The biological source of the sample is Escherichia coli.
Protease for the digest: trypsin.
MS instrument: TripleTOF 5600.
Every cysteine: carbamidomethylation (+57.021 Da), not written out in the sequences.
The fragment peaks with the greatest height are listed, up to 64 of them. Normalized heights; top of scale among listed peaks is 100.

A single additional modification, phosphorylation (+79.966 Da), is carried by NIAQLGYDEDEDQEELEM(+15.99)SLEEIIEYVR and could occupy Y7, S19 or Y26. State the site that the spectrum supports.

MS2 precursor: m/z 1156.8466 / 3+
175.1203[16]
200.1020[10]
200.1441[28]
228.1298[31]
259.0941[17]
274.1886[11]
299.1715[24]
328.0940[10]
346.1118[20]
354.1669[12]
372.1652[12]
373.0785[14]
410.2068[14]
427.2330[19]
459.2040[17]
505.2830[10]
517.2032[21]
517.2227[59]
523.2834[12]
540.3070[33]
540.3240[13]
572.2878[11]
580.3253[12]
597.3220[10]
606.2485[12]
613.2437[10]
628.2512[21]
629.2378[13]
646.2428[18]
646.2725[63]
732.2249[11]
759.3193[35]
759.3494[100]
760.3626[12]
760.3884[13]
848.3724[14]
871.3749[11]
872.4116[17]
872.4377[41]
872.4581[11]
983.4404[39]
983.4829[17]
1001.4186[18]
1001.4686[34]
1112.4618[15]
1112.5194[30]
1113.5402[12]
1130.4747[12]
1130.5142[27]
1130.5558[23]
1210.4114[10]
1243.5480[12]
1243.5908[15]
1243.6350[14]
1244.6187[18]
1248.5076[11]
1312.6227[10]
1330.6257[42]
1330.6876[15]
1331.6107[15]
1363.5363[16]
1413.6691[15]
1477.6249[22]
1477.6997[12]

Modification at Y26 explains y3 at 517.2227, y4 at 646.2725 and y5 at 759.3494; modification at S19 does not. Judged by y3 at 517.2227, y4 at 646.2725 and y5 at 759.3494, the fit is to Y26 and not to Y7. Modification site Y26, peptide NIAQLGYDEDEDQEELEM(+15.99)SLEEIIEY(+79.97)VR.

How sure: probable
Fragment matches: y1 = 175.1203; y2 = 274.1886; y3 = 517.2227; y4 = 646.2725; y5 = 759.3494; y6 = 872.4377; y7 = 1001.4686; y8 = 1130.5142; y9 = 1243.5908; y10 = 1330.6257; b2 = 228.1298; b3 = 299.1715; b4 = 427.2330; b5 = 540.3070; b7 = 760.3884; y4-H2O = 628.2512; y4-NH3 = 629.2378; y7-H2O = 983.4404; y8-H2O = 1112.5194; y10-H2O = 1312.6227; y11-CH4SO = 1413.6691; b4-NH3 = 410.2068; b5-NH3 = 523.2834; internal AQ = 200.1020; internal EE = 259.0941; internal EY(+79.97) = 373.0785